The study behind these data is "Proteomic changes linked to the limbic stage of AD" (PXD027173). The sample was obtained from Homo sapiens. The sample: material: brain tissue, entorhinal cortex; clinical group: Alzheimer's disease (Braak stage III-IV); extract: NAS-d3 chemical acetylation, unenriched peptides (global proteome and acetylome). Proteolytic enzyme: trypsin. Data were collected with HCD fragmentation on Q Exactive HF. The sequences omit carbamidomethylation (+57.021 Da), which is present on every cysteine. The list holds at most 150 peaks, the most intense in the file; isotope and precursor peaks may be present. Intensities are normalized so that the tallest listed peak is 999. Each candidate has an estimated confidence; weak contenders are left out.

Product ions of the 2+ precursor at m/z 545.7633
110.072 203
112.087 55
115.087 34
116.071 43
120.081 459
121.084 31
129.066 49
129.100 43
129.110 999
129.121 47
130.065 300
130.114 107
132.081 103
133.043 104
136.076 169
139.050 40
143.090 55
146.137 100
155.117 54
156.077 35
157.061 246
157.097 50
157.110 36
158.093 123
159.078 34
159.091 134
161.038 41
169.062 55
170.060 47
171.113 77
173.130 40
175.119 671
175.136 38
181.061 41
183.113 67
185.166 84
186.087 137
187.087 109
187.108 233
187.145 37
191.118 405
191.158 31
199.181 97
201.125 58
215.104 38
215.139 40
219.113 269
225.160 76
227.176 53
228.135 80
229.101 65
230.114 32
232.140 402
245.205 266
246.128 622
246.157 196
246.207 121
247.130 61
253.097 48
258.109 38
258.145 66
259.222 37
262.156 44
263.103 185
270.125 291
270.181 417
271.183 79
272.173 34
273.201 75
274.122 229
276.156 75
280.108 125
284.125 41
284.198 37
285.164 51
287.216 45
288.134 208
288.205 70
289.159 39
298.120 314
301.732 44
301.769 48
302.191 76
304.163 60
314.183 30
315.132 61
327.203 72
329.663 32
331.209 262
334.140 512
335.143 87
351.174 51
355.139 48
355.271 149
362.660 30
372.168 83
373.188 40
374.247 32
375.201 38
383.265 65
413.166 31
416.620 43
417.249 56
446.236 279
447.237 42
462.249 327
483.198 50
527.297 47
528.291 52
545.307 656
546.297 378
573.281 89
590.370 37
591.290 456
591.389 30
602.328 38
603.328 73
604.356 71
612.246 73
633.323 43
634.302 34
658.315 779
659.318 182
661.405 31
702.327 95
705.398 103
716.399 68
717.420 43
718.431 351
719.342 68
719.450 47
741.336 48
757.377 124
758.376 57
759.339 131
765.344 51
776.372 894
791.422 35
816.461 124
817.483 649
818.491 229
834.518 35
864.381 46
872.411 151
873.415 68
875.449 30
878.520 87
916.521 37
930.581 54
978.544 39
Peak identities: 175.119 = y1; 246.157 = y2; 375.201 = y3; 446.236 = y4; 658.315 = y6; 329.663 = y6++; 872.411 = y8; 219.113 = b2; 334.140 = b3; 157.110 = y1-H2O; 158.093 = y1-NH3; 191.118 = a2; 284.125 = int PDA; 413.166 = int PDAE; 112.087 = R-NH3 immonium; 120.081 = F immonium; 121.084 = F immonium isotope; 335.143 = b3 isotope; 447.237 = y4 isotope; 659.318 = y6 isotope; 873.415 = y8 isotope
Candidate: AFDVPDAEAR, firm, 99%
Elemental formula: C47H71N13O17 | Theoretical neutral mass: 1089.5091 Da | Error: +2.7 ppm | Bond coverage: 7 of 9 | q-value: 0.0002 | Protein match: Chloride channel CLIC-like protein 1 (CLCC1, Q96S66) | Protein's organism: Homo sapiens | Measured neutral mass: 1089.512 Da | Residues whose order the peaks leave open: A1-F2, P5-D6